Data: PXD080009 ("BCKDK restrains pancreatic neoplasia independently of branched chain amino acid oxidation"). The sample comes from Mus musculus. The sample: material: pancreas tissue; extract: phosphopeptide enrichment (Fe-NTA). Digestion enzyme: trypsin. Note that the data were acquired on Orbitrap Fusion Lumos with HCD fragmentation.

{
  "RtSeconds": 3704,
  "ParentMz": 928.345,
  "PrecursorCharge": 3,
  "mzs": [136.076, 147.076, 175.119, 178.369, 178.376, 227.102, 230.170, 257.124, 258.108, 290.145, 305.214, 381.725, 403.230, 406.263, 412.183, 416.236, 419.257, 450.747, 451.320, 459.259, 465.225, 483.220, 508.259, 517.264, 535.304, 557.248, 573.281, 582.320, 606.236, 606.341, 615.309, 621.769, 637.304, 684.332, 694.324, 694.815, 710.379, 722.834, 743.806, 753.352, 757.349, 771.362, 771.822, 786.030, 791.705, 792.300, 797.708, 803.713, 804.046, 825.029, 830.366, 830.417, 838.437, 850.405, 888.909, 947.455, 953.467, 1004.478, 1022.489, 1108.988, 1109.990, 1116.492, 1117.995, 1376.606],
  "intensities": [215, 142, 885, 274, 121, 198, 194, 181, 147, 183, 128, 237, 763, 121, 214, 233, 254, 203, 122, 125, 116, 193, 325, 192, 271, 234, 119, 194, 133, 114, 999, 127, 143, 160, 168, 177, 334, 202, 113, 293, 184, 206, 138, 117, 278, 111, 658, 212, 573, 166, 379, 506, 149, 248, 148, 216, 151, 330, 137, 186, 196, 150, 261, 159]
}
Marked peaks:
- y1, 175.119
- y2, 290.145
- whole tag, 305.214
- b4++, 381.725
- y3, 403.230
- b1, 406.263
- b5-H3PO4++, 416.236
- b5++, 465.225
- b2, 535.304
- b7-H3PO4++, 557.248
- b7++, 606.236
- b3, 606.341
- y5, 615.309
- b8-H3PO4++, 621.769
- y6-H3PO4, 684.332
- b11-H3PO4++, 771.822
- b10++, 792.300
Putative peptide: (+304.21)-TEARS(+79.97)S(+79.97)DEENGPPS(+79.97)S(+79.97)PDLDR, probability 0.99
Mods: a TMTpro tag on the N-terminus, phosphorylation on S5, phosphorylation on S6, phosphorylation on S14 and phosphorylation on S15; Monoisotopic mass: 2782.0135 Da; From protein: Proline-rich AKT1 substrate 1 (Akt1s1, Q9D1F4); Protein positions: 199-218; Protein's organism: Mus musculus; Measured neutral mass: 2782.013 Da; Stretches of unproven order: S6-D7, E8-N10, G11-S15, P16-D17